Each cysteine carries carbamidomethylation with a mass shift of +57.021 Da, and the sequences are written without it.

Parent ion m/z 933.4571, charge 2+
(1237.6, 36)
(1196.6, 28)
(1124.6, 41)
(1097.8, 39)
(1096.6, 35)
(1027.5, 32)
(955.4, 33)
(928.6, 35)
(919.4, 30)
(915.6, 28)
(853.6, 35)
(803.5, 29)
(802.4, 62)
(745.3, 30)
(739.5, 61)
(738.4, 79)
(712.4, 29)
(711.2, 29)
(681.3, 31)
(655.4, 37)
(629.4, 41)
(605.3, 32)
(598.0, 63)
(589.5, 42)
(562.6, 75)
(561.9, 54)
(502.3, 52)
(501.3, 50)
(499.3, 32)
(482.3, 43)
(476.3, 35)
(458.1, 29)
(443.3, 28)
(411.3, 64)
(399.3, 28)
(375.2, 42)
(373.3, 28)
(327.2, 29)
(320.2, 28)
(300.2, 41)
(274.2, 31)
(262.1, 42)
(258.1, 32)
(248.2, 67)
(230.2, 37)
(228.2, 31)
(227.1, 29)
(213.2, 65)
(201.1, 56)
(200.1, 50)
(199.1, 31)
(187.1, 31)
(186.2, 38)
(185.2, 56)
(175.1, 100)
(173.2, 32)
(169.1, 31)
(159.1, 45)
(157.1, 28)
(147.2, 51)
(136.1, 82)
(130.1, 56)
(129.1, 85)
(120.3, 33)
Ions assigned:
  147.2 y_1
  248.2 y_2
  411.3 y_3
  482.3 y_4
  629.4 y_5
  928.6 y_8
  712.4 y_12^2
  443.3 b_4
  1124.6 b_10
  1237.6 b_11
  129.1 y_1-H2O
  120.3 F immonium
  136.1 Y immonium
Call: KGQESFNFGELFAYTK, probability 99%
Modifications: none; Calculated mass: 1864.8996 Da

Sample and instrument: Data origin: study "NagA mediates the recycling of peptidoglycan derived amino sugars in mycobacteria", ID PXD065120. The biological source of the sample is Mycolicibacterium smegmatis. Conditions of this sample: material: whole cells; medium: Middlebrook 7H9; time: mid-exponential phase (OD600 0.8); genotype: wild type. For digestion, trypsin was used. The instrument was Orbitrap Fusion. The fragment scans are low resolution (about ±0.5 m/z).